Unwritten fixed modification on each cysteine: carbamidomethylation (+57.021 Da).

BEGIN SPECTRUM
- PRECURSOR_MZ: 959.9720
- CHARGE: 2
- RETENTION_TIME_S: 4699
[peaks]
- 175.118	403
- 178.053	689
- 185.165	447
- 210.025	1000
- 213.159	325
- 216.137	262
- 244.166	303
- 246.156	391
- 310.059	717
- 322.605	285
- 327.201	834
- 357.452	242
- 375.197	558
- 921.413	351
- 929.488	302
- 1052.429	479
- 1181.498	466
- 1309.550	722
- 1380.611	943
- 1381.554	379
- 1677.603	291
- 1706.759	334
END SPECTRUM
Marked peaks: 327.201 PTK internal, 1309.550 y11, 375.197 y3, 1181.498 y10, 185.165 a2, 175.118 y1, 246.156 y2, 921.413 y8, 1706.759 y15, 213.159 b2
Interpretation: VLPTKAQEMGCTLDEAR
How sure: 99%
Modifications: only the fixed ones; Chemical formula: C79H135N23O28S2; Monoisotopic mass: 1917.9288 Da; Share of listed intensity explained: 45%; Species: Leishmania tarentolae; Order not fixed by the main ion series: V1-L2, P3-A6, E8-M9, G10-D14

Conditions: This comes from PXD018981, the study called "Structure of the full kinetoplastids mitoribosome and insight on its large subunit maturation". Organisms in this study: Leishmania tarentolae and Trypanosoma cruzi cruzi. The digesting enzyme was trypsin. Precursors were fragmented using HCD; instrument: Q Exactive.